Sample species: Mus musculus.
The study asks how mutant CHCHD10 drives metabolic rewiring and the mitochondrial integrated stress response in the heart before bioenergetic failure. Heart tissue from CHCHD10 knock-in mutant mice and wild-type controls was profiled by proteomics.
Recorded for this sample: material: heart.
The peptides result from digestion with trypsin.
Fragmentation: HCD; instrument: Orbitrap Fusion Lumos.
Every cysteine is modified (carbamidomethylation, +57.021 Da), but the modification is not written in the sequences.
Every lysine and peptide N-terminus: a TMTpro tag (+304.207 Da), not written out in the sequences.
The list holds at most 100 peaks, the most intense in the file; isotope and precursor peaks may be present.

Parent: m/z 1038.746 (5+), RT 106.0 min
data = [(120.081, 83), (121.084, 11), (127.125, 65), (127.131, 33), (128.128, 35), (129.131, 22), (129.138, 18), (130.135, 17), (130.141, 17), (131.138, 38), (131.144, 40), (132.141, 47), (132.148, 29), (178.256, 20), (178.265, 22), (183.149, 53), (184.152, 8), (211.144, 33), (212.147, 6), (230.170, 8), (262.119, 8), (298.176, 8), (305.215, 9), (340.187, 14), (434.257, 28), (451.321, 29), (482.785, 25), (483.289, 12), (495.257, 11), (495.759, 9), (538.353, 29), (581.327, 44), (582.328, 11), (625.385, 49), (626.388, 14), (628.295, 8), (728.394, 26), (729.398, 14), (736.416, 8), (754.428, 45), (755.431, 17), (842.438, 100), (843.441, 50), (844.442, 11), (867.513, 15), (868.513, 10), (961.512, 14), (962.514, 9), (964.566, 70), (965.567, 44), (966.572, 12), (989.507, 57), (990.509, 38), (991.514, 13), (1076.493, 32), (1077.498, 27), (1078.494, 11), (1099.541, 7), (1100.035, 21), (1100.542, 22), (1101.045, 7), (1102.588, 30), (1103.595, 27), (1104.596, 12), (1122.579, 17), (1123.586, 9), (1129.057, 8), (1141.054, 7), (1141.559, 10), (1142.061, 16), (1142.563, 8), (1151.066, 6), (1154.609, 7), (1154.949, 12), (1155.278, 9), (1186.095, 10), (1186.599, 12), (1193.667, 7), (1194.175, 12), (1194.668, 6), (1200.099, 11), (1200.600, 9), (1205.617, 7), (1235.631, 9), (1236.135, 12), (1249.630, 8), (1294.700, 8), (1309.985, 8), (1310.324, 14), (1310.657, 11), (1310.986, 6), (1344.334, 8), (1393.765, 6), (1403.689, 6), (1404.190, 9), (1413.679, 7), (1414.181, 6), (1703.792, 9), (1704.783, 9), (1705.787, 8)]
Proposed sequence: EFFNFLPLSSQDPAPIRECHDPSDRLVPELDTVVPLESSK
Confidence in the match: 0.90
Mods: only the fixed ones; Molecular formula: C220[13C]14H364N54[15N]4O72S; Theoretical neutral mass: 5188.6676 Da; Backbone bonds with an ion: 12 of 39; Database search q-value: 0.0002; Protein's organism: Mus musculus; Precursor neutral mass: 5188.694 Da; Residues whose order the peaks leave open: P7-V34
Ions assigned: 120.08 Imm-F, 121.08 Imm-F M+1, 127.13 tag reporter, 127.13 tag reporter, 128.13 tag reporter, 129.13 tag reporter, 129.14 tag reporter, 130.14 tag reporter, 130.14 tag reporter, 131.14 tag reporter, 131.14 tag reporter, 132.14 tag reporter, 132.15 tag reporter, 183.15 internal-LP-CO, 184.15 internal-LP-CO M+1, 211.14 internal-LP, 212.15 internal-LP M+1, 262.12 internal-FN, 298.18 internal-PLS, 305.22 whole tag, 340.19 internal-PEL, 434.26 b1, 451.32 y1, 482.79 y6++, 483.29 y6++ M+1, 538.35 y2, 581.33 b2, 582.33 b2 M+1, 625.39 y3, 626.39 y3 M+1, 628.30 internal-PLSSQD, 728.39 b3, 729.40 b3 M+1, 736.42 y4-H2O, 754.43 y4, 755.43 y4 M+1, 842.44 b4, 843.44 b4 M+1, 844.44 b4 M+2, 867.51 y5, 868.51 y5 M+1, 961.51 a5, 962.51 a5 M+1, 964.57 y6, 965.57 y6 M+1, 966.57 y6 M+2, 989.51 b5, 990.51 b5 M+1, 991.51 b5 M+2, 1102.59 b6, 1103.60 b6 M+1, 1104.60 b6 M+2